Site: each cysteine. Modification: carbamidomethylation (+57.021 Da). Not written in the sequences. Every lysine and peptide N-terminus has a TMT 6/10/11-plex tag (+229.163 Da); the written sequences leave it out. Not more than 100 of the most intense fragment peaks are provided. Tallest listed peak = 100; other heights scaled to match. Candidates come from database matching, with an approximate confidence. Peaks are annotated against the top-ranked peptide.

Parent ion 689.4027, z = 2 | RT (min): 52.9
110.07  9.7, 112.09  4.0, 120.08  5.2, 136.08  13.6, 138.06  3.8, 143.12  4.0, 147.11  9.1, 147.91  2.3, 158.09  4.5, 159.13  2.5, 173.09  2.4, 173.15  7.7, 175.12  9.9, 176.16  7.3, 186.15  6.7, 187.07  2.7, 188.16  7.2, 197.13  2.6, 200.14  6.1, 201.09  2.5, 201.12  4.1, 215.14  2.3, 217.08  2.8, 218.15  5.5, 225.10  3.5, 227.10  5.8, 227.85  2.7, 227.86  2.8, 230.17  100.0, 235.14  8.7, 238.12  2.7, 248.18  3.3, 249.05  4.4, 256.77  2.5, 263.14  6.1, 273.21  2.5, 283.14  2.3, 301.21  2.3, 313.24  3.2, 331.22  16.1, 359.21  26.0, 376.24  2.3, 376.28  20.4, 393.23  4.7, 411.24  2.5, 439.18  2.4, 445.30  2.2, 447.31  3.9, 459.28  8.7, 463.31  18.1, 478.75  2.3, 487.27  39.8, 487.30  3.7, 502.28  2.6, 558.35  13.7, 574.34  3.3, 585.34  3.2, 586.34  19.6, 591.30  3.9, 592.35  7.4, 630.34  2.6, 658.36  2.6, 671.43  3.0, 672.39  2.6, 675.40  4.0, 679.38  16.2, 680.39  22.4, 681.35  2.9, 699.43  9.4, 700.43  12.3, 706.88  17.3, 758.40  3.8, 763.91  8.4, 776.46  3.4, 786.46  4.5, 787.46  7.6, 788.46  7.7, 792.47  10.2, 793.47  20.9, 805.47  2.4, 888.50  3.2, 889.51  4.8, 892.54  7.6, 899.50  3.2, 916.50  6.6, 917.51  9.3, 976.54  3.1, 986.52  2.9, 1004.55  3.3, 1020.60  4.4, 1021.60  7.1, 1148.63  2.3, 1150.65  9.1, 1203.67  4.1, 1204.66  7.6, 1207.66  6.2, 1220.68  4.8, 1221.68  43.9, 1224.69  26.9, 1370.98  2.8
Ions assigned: 376.28 [y1] | 463.31 [y2] | 592.35 [y3] | 679.38 [y4] | 792.47 [y5] | 359.21 [b1] | 487.27 [b2] | 586.34 [b3] | 699.43 [b4] | 786.46 [b5] | 445.30 [y2-H2O] | 574.34 [y3-H2O] | 331.22 [a1] | 459.28 [a2] | 558.35 [a3] | 671.43 [a4] | 230.17 [cleaved tag]
Match: EQVLSESK
Confidence in the match: secure
Modified residues: only the fixed ones
Molecular formula: C54[13C]8H106N12[15N]2O20
Calculated mass: 1376.7917 Da
Precursor mass error: -0.6 ppm
Backbone bonds with an ion: 7 of 7
Observed mass: 1376.791 Da
Order not shown by the fragments: none

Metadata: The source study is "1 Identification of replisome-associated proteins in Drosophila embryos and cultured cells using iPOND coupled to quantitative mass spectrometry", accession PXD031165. The sample derives from Drosophila melanogaster. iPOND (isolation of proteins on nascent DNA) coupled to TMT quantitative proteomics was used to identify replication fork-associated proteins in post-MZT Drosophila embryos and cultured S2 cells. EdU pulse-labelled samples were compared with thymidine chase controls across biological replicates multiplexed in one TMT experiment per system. The protein sample was treated with trypsin for digestion. Fragmented using HCD.